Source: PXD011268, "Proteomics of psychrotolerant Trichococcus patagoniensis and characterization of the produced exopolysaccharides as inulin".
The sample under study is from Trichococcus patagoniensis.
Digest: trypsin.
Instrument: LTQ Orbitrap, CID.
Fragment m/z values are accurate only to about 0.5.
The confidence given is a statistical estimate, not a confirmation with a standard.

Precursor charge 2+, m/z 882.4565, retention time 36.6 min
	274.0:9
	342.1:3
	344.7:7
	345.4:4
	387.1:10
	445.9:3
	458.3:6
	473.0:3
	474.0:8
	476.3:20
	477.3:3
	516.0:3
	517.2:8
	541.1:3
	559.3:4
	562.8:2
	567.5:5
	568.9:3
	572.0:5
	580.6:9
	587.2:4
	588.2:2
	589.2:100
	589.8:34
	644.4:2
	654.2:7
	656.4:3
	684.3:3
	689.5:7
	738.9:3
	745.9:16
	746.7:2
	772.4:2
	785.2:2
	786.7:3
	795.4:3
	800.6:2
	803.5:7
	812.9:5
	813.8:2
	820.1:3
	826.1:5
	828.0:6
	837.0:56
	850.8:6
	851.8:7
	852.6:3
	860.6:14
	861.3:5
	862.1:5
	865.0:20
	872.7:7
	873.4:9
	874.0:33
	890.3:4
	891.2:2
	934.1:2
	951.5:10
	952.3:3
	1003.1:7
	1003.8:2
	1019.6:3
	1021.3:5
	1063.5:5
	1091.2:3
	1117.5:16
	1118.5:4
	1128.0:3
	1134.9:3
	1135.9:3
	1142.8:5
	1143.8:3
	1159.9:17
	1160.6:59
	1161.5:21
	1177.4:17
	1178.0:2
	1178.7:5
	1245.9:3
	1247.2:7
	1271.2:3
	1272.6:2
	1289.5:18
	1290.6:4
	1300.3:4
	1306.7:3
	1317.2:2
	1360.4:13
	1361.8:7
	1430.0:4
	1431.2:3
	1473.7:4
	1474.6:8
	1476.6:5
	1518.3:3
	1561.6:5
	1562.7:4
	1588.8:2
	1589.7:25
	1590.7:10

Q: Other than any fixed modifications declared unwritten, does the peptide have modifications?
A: Yes, modified as follows: carbamidomethylation on C2.

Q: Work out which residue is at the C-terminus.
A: R, arginine.

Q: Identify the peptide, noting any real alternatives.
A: IC(cam)LAEPEMFRTQLR (99%)

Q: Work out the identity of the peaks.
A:
274.0 b2
387.1 b3
476.3 y7^2
517.2 y4
559.3 a5
587.2 b5
589.2 y9^2
684.3 b6
745.9 y12^2
785.2 a7
873.4 precursor-H2O^2
951.5 y7
952.3 y7 M+1
1177.4 y9
1289.5 y10-NH3
1290.6 y10-NH3 M+1
1473.7 y12-NH3
1476.6 b12
1589.7 b13
1590.7 b13 M+1

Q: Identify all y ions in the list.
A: y4, y7, y9 and y12.

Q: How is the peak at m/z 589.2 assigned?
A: Ion: y9^2. m/z: 589.2. Corresponds to the last 9 residues (PEMFRTQLR), charge 2+.

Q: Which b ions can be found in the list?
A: b2, b3, b5, b6, b12 and b13.